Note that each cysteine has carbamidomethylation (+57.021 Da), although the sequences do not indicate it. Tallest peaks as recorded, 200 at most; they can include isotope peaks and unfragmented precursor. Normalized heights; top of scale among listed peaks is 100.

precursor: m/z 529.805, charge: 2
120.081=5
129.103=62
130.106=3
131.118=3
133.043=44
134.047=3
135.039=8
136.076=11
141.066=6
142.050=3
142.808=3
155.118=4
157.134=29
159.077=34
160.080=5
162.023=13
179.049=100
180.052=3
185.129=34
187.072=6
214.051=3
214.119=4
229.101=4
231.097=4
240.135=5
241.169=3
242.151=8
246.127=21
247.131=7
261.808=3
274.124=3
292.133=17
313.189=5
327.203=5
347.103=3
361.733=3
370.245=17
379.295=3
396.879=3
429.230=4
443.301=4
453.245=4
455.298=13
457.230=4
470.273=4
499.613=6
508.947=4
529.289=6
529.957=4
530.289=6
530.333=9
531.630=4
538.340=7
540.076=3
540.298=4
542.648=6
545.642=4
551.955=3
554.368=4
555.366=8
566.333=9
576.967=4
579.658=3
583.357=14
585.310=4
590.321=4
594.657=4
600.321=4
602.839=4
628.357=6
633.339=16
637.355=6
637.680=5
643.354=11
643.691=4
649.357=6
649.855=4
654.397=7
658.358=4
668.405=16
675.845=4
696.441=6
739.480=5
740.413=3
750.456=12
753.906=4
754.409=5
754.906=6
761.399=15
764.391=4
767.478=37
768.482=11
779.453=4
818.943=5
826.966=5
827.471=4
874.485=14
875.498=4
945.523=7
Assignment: LALQKNVIC [99%]
Mods: only the fixed ones
Calculated mass: 1057.5954 Da
Cleavages seen: 8 of 8
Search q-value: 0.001
Protein: DnaJ homolog subfamily A member 1 (LOC113500490, A0A7E5W8U8)
Specificity: one end was not made by the enzyme
Order taken from the database: none
Assigned peaks: immonium C(cam) 133.043; immonium C(cam)+i 134.047; a2 157.134; y1 179.049; y1+i 180.052; b2 185.129; y2-H2O 274.124; y2 292.133; int(ALQ) 313.189; int(NVI) 327.203; int(LQK) 370.245; y7-NH3²⁺ 429.230; int(KNVI) 455.298; int(QKNV) 470.273; b5 554.368; y5 633.339; b6 668.405; a7 739.480; b7-NH3 750.456; y6 761.399; b7 767.478; b7+i 768.482; y7 874.485; y8 945.523

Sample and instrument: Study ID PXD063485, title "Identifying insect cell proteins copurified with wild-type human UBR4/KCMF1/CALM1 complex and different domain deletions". The sample was sourced from Trichoplusia ni. Experimental condition: strain: High Five cells; material: purified recombinant human UBR4/KCMF1/CALM1 complex with copurified insect proteins; extract: HisTrap affinity and size-exclusion purification. Cleavage enzyme: Asp-N. Fragmentation: HCD; instrument: Orbitrap Exploris 480.